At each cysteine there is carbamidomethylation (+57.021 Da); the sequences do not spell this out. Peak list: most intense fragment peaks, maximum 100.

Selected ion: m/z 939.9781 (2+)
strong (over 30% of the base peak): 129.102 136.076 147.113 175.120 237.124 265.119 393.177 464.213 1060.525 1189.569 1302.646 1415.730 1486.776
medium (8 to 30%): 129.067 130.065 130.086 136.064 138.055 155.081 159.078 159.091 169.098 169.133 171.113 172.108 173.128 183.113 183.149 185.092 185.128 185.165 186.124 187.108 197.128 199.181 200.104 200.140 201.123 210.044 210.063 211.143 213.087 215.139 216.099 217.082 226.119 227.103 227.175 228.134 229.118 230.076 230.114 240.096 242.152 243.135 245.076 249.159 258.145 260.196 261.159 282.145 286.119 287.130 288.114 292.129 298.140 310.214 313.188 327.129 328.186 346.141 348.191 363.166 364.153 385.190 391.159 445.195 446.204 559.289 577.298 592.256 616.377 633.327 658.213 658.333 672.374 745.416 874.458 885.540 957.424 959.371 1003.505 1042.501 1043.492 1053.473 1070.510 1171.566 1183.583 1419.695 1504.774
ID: TYQALLEGEEERLNLT
ID confidence: 99%
Chemical formula: C81H131N21O30; Theoretical neutral mass: 1877.9371 Da; Intensity explained: 51%; Cleavages seen: 10 of 15; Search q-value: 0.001; From protein: Lamin-1 (lmn-1, Q21443); Species: Caenorhabditis elegans; Peptide ends: one end was not made by the enzyme; Order not shown by the fragments: T1-Y2, R12-T16
Labelled peaks:
* 616.377 = y5
* 745.416 = y6
* 874.458 = y7
* 1003.505 = y8
* 1060.525 = y9
* 1189.569 = y10
* 1302.646 = y11
* 1415.730 = y12
* 1486.776 = y13
* 265.119 = b2
* 393.177 = b3
* 464.213 = b4
* 577.298 = b5
* 215.139 = y2-H2O
* 1043.492 = y9-NH3
* 1171.566 = y10-H2O
* 446.204 = b4-H2O
* 559.289 = b5-H2O
* 672.374 = b6-H2O
* 237.124 = a2
* 172.108 = int(QA-CO)
* 185.128 = int(AL)
* 199.181 = int(LL-CO)
* 200.104 = int(QA)
* 200.140 = int(LN-CO)
* 227.175 = int(LL)
* 228.134 = int(LN)
* 243.135 = int(LE)
* 292.129 = int(YQ)
* 313.188 = int(QAL)
* 363.166 = int(YQA)
* 136.076 = imm Y

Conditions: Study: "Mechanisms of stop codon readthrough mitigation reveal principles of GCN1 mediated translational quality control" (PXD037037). Species in the dataset: Caenorhabditis elegans and Homo sapiens. Digest: trypsin. Peptides were fragmented with HCD and the spectra were recorded on Q Exactive HF.